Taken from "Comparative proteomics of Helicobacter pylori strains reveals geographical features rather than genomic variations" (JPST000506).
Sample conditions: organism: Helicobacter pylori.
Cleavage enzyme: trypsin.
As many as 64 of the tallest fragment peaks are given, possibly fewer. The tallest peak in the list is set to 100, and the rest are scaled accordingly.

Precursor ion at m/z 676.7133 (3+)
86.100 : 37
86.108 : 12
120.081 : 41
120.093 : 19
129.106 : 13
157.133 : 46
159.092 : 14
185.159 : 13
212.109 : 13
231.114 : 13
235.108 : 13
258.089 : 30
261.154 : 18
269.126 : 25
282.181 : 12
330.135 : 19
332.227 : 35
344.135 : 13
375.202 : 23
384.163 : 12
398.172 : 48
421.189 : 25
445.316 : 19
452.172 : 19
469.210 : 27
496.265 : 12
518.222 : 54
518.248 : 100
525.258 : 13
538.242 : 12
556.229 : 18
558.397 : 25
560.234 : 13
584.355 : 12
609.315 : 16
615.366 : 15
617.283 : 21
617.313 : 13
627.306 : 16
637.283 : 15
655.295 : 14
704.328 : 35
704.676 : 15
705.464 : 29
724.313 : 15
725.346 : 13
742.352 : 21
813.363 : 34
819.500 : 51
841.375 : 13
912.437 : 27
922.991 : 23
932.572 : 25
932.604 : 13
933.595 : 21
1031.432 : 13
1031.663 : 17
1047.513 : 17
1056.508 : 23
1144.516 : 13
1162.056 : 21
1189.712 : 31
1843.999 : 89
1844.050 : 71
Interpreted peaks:
332.23 → y2
445.32 → y3
558.40 → y4
705.46 → y5
819.50 → y6
932.60 → y7
1031.66 → y8
1189.71 → y10
1844.05 → y17
282.18 → b3
157.13 → a2
269.13 → internal PGN
375.20 → internal LNF
120.08 → imm(F)
Potential peptides:
1. AIPGNEASVSAVLNFLIK(+57.02)K (0.70)
2. something else (0.30)
Neutral mass: 2027.118 Da